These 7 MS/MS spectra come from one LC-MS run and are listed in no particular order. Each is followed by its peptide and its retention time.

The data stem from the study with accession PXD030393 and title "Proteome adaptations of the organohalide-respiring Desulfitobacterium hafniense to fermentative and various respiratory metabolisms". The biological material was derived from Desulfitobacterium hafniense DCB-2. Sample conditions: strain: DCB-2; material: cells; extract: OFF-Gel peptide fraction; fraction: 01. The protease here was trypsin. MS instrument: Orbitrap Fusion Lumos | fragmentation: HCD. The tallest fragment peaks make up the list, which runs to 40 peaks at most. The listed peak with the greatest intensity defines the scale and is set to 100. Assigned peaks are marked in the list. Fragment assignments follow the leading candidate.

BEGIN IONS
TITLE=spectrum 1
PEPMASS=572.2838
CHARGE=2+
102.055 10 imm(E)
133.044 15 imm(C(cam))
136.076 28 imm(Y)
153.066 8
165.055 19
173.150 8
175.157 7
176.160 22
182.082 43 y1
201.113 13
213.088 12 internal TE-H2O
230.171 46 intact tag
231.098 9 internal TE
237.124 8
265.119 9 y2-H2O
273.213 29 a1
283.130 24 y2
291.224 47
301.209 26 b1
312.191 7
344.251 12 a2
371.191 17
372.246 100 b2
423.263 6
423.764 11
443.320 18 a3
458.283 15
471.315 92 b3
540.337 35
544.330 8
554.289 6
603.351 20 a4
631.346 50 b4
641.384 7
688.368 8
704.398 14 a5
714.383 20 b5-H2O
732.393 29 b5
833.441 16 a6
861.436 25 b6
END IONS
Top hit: (+229.16)-AAVC(+57.02)TETY (confidence 99%)
Retention time: 67.5 min

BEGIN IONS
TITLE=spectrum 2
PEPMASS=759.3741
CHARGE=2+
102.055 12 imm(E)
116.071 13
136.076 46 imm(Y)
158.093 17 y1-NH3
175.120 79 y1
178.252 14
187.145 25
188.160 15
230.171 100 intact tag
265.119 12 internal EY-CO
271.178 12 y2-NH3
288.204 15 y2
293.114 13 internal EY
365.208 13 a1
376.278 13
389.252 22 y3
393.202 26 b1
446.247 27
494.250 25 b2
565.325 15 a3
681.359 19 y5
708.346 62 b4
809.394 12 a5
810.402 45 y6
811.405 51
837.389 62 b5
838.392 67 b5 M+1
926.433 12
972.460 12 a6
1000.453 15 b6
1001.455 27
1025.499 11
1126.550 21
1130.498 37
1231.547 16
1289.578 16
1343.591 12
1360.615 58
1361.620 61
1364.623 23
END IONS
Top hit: (+229.16)-M(+31.99)TVDEYETIR (confidence 90%)
Retention time: 69.8 min

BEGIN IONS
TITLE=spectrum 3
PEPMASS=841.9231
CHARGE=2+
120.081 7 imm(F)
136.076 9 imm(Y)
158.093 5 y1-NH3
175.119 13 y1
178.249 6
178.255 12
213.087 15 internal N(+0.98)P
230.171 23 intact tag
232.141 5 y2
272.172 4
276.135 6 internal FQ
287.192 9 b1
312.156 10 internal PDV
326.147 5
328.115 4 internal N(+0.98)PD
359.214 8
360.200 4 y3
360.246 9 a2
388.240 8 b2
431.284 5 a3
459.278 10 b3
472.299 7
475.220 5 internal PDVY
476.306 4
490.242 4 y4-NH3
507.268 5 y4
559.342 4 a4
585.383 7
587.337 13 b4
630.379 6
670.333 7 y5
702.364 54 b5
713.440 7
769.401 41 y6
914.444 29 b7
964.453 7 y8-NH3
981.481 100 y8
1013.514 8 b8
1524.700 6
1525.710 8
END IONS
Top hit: (+229.16)-GTAQN(+0.98)PDVYFQGR (confidence 99%)
Retention time: 73.4 min

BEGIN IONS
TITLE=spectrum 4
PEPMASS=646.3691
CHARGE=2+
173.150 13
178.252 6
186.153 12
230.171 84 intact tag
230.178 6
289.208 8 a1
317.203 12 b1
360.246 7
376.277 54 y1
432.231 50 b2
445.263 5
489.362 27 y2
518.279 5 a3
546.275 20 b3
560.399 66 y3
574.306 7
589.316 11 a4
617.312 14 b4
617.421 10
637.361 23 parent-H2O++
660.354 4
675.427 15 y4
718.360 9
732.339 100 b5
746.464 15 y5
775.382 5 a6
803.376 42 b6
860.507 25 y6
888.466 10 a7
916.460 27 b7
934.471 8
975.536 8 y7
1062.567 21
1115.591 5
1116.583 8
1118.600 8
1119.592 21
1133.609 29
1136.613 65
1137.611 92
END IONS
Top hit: (+229.16)-SDNADALK(+229.16) (confidence 99%)
Retention time: 60.8 min

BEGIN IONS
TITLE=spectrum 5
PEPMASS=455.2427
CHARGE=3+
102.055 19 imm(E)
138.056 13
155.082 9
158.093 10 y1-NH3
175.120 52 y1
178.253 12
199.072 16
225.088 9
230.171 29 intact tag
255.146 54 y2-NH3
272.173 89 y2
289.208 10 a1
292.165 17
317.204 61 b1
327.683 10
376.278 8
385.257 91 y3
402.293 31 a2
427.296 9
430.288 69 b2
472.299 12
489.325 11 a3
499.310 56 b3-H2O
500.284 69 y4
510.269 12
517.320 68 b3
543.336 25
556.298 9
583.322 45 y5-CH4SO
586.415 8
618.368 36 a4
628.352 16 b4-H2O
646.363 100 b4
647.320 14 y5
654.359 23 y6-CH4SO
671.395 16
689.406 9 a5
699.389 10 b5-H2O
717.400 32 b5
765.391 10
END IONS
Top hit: (+229.16)-SISEAM(+15.99)DLPR (confidence 99%)
Retention time: 69.1 min

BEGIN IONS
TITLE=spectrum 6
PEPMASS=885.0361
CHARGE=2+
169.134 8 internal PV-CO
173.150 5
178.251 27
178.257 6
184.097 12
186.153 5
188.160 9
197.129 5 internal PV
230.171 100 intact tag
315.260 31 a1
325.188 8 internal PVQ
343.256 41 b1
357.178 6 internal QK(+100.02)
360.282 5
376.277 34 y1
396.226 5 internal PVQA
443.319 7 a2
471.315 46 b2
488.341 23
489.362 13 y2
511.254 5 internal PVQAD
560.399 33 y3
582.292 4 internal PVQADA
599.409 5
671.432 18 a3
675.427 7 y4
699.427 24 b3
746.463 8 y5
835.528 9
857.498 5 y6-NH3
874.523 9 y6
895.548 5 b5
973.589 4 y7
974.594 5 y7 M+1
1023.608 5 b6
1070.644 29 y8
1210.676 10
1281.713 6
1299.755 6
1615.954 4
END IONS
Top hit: (+229.16)-IQK(+100.02)PVQADALK(+229.16) (confidence 90%)
Retention time: 84.7 min

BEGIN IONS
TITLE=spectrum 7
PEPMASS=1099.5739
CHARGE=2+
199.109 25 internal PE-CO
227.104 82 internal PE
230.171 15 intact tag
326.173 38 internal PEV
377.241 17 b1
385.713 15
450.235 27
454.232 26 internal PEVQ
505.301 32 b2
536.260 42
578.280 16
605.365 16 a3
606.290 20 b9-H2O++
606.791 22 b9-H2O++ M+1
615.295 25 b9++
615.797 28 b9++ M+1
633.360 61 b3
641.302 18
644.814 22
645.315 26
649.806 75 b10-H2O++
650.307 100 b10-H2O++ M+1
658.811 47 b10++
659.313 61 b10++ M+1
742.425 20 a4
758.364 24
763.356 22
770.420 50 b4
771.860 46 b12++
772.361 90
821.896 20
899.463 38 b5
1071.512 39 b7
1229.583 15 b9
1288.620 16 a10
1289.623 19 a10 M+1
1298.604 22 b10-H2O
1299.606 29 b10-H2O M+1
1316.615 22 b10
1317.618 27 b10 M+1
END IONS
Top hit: (+229.16)-FQQHEGDTGSPEVQIALL (confidence 99%)
Retention time: 102.8 min